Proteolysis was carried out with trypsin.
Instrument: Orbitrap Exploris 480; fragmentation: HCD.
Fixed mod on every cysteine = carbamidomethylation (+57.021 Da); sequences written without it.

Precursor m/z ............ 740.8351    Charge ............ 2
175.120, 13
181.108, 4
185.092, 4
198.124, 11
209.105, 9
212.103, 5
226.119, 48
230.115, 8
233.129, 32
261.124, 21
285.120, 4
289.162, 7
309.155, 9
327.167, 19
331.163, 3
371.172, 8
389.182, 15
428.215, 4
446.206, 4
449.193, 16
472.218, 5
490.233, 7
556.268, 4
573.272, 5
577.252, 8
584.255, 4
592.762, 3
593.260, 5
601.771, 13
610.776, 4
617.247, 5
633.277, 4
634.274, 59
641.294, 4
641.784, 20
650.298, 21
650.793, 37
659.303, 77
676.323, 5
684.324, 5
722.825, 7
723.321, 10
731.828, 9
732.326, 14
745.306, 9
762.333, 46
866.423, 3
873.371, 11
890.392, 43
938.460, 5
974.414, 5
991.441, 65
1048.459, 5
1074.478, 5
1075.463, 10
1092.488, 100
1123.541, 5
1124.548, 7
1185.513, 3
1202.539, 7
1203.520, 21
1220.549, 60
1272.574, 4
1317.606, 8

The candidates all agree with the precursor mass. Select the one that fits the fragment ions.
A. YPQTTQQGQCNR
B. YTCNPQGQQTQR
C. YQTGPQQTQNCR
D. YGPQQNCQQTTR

Answer: A

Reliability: 99%
Peak assignments: y1 = 175.120, internal-PQ-CO = 198.124, internal-QT-H2O = 212.103, internal-PQ = 226.119, internal-QT = 230.115, a2 = 233.129, b2 = 261.124, y2 = 289.162, internal-PQT-H2O = 309.155, internal-PQT = 327.167, internal-QTT = 331.163, b3-H2O = 371.172, b3 = 389.182, internal-PQTT = 428.215, y3 = 449.193, b4-H2O = 472.218, b4 = 490.233, b5-H2O = 573.272, y4 = 577.252, y10-H2O 2+ = 601.771, y10 2+ = 610.776, y5-NH3 = 617.247, y5 = 634.274, y11-H2O 2+ = 650.298, y11-NH3 2+ = 650.793, y11 2+ = 659.303, precursor-H2O 2+ = 731.828, precursor-NH3 2+ = 732.326, y6-NH3 = 745.306, y6 = 762.333, y7-NH3 = 873.371, y7 = 890.392, y8-NH3 = 974.414, y8 = 991.441, y9-H2O = 1074.478, y9-NH3 = 1075.463, y9 = 1092.488, y10-H2O = 1202.539, y10-NH3 = 1203.520, y10 = 1220.549, y11 = 1317.606